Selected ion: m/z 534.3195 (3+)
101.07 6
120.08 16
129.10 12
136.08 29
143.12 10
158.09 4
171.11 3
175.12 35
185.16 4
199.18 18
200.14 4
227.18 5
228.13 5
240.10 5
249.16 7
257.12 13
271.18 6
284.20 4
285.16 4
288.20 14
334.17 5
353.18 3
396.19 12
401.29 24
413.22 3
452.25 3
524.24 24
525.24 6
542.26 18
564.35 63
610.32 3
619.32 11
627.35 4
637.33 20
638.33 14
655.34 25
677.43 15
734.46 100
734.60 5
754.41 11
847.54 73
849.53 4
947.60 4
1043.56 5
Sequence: EGVQQLVLGLYIIR
Confidence in the match: confident
PTMs: none
Elemental formula: C74H125N19O20
Calculated monoisotopic mass: 1599.9348 Da
Share of listed intensity explained: 84%
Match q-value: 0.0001
Fragment matches:
- 101.07: imm. Q
- 136.08: imm. Y
- 143.12: int. LG-CO
- 158.09: y1-NH3
- 171.11: int. LG
- 175.12: y1
- 199.18: int. II-CO
- 200.14: int. VQ-CO
- 227.18: int. II
- 228.13: int. VQ
- 257.12: int. QQ
- 271.18: y2-NH3
- 284.20: int. LGL
- 285.16: int. GVQ
- 288.20: y2
- 334.17: int. GLY
- 396.19: b4-H2O
- 401.29: y3
- 524.24: b5-H2O
- 542.26: b5
- 564.35: y4
- 627.35: a6
- 637.33: b6-H2O
- 655.34: b6
- 677.43: y5
- 734.46: y6
- 754.41: b7
- 847.54: y7

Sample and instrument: Proteins were proteolysed with trypsin. MS/MS acquired on Q Exactive.